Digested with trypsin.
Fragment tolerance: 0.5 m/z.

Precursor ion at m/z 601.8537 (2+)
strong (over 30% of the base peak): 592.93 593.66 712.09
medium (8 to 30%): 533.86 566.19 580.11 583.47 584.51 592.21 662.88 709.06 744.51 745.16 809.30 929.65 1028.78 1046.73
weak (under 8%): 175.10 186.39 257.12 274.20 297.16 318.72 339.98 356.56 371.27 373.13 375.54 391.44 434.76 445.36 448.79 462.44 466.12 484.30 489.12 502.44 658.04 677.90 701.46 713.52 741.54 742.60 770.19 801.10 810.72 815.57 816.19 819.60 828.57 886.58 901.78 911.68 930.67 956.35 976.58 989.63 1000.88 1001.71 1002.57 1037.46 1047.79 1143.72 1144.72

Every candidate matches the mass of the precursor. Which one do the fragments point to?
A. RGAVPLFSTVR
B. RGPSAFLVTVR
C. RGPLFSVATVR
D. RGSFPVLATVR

A, RGAVPLFSTVR.

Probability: 99%
Fragment ions:
- y1, 175.10
- a2, 186.39
- y2, 274.20
- y4-NH3, 445.36
- y4, 462.44
- p-H2O^2, 592.93
- a7, 713.52
- b7, 741.54
- y7, 819.60
- b8, 828.57
- b9-H2O, 911.68
- b9, 929.65
- b9 isotope, 930.67
- y9, 989.63
- b10, 1028.78
- y10, 1046.73
- y10 isotope, 1047.79